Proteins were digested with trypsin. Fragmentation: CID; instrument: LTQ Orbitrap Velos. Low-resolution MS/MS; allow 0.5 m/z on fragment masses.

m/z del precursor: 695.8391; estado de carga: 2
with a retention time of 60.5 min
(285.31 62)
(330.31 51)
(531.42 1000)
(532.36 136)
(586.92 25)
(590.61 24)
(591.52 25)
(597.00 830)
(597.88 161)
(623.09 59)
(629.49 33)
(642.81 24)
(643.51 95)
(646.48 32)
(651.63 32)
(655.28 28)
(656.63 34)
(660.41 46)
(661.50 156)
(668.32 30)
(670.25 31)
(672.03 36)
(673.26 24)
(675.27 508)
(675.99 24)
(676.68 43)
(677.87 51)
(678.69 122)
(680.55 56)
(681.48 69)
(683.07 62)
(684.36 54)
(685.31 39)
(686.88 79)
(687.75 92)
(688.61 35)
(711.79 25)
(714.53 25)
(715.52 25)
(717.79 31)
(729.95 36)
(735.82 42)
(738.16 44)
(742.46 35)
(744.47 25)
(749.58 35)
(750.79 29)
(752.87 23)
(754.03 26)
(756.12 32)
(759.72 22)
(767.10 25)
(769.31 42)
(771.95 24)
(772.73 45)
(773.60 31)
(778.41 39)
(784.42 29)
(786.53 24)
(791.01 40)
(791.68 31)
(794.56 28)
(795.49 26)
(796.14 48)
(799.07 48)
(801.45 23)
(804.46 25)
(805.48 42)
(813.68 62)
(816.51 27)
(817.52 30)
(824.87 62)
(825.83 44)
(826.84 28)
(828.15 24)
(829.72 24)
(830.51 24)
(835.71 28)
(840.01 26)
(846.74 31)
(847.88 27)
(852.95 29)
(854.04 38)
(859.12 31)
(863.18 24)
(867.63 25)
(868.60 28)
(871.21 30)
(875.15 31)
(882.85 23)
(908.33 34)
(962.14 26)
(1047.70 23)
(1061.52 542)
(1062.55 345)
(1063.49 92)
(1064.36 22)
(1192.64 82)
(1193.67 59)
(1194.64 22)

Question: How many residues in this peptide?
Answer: 11 residues.

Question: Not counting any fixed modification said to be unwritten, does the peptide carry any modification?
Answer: Yes. Modification list: carbamidomethylation on C5.

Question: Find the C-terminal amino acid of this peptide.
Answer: Arginine, R.

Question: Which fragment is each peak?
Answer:
| m/z | ion |
|---|---|
| 330.31 | b3 |
| 531.42 | y4 |
| 532.36 | y4 isotope |
| 597.00 | y9^2+ |
| 687.75 | prec-17^2+ |
| 786.53 | y6-18 |
| 804.46 | y6 |
| 1061.52 | y8 |
| 1062.55 | y8 isotope |
| 1192.64 | y9 |
| 1193.67 | y9 isotope |

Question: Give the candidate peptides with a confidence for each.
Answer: VVMPC[Carbamidomethyl]SWWVAR, 85%